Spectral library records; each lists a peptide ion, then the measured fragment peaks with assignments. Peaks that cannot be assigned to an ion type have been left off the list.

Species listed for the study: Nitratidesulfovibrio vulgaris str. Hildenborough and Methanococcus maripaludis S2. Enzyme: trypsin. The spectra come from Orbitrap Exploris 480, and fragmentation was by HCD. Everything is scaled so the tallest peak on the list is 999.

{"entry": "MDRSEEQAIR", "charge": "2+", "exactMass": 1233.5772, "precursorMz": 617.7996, "data": [[494.764, 999, "y8^2+"], [175.120, 606, "y1"], [832.425, 314, "y7"], [947.393, 312, "b8"], [609.284, 299, "parent-17^2+"], [1060.477, 275, "b9"], [608.795, 232, "parent-18^2+"], [487.300, 205, "y4"], [104.053, 192, "M immonium"], [748.296, 170, "b6"], [1086.518, 163, "y9-17"], [1032.485, 154, "a9"], [403.178, 102, "b3"], [919.397, 98, "a8"], [158.094, 94, "y1-17"], [474.200, 92, "b8^2+"], [971.500, 90, "y8-17"], [745.384, 89, "y6"], [486.250, 85, "y8-17^2+"], [271.180, 77, "y2-17"], [438.682, 77, "b7^2+"], [876.361, 75, "b7"], [552.283, 61, "y9^2+"], [112.087, 55, "R-17 immonium"]]}
How sure: confident

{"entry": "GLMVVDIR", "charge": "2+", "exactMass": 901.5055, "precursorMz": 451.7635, "data": [[288.204, 999, "y2"], [601.369, 837, "y5"], [732.410, 834, "y6"], [502.300, 685, "y4"], [143.118, 644, "a2"], [104.053, 602, "M immonium"], [203.122, 284, "int MV-28"], [171.113, 244, "b2"], [302.155, 201, "b3"], [175.119, 162, "y1"], [403.231, 144, "y3"], [231.117, 132, "int MV"], [271.176, 36, "y2-17"], [386.202, 25, "y3-17"], [401.221, 25, "b4"], [366.708, 24, "y6^2+"], [442.755, 17, "parent-18^2+"], [485.269, 17, "y4-17"]]}
How sure: confident

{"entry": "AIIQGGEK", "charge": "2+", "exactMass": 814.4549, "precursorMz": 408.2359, "data": [[631.342, 999, "y6"], [157.134, 766, "a2"], [390.199, 347, "y4"], [518.258, 282, "y5"], [185.129, 230, "b2"], [501.232, 199, "y5-17"], [500.246, 93, "y5-18"], [242.150, 66, "int IQ"], [316.174, 66, "y6^2+"], [129.102, 55, "y1-18"], [147.113, 48, "y1"], [744.423, 48, "y7"], [333.177, 39, "y3"], [199.181, 36, "int II-28"], [356.193, 17, "int IQGG"], [613.332, 17, "y6-18"], [372.717, 16, "y7^2+"], [258.146, 16, "y2-18"], [276.157, 14, "y2"], [130.086, 12, "y1-17"], [227.176, 12, "int II"], [298.213, 12, "b3"]]}
How sure: confident